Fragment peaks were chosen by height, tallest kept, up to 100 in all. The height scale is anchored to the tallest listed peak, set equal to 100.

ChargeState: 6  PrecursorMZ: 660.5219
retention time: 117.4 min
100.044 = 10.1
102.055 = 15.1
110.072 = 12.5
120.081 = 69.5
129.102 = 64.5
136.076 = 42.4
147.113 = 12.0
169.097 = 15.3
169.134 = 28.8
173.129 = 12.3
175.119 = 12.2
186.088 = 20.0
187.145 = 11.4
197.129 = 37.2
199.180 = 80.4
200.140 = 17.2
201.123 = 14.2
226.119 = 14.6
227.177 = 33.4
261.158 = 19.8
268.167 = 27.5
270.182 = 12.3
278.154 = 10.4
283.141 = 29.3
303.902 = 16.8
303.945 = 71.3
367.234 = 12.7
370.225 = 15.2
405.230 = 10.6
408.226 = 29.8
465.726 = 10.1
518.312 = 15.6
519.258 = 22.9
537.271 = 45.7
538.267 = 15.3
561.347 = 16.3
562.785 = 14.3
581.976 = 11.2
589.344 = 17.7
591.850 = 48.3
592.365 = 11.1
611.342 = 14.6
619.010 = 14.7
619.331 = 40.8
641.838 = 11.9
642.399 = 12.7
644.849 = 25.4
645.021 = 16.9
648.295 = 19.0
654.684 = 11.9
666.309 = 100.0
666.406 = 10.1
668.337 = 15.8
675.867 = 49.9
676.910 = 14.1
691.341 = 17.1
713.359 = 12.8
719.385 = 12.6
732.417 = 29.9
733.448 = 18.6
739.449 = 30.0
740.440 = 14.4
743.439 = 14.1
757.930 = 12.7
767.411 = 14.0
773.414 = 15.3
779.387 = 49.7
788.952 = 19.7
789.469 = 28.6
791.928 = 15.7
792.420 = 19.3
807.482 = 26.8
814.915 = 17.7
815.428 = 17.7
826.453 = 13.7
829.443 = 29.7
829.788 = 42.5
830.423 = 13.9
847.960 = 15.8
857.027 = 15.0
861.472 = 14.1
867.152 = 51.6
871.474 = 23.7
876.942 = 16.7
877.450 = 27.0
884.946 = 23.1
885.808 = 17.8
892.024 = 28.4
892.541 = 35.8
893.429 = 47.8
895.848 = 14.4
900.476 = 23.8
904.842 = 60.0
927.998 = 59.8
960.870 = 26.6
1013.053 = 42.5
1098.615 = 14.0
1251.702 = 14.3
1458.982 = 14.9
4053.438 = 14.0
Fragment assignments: [(666.309, "y5"), (199.180, "a2"), (120.081, "F immonium"), (129.102, "y1-H2O"), (904.842, "b25+++"), (927.998, "b16++"), (867.152, "b24+++"), (675.867, "b12++"), (779.387, "y6"), (893.429, "y7"), (537.271, "y4"), (1013.053, "b18++"), (136.076, "Y immonium"), (619.331, "b6-H2O"), (227.177, "b2"), (732.417, "b13++"), (408.226, "y3"), (283.141, "internal-PAN"), (268.167, "internal-VAP"), (960.870, "b27+++"), (519.258, "y4-H2O"), (186.088, "internal-AN"), (261.158, "y2"), (788.952, "b14++"), (648.295, "y5-H2O"), (518.312, "internal-PHIGL"), (169.097, "internal-AP"), (102.055, "E immonium"), (619.010, "b16+++"), (861.472, "b15-H2O++"), (367.234, "b4-H2O"), (110.072, "H immonium"), (270.182, "internal-LGV"), (147.113, "y1"), (405.230, "b11+++")]
Proposed peptide: ILTGDHVNHLIHLIYDLGVAPHIGLPANANLEEFNK (confidence 0.90)
Matched intensity: 50% | Backbone bonds with an ion: 17 of 35 | From protein: CCA tRNA nucleotidyltransferase 1, mitochondrial (Trnt1, Q8K1J6) | Residues whose order the peaks leave open: T3-I11, Y15-D16, L17-G18, V19-G24, P26-A27, N28-A29

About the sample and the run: Organism of origin: Mus musculus. Sample details: genotype: wild type; health: healthy. The digestion used trypsin. Note that the data were acquired on Q Exactive HF-X with HCD fragmentation.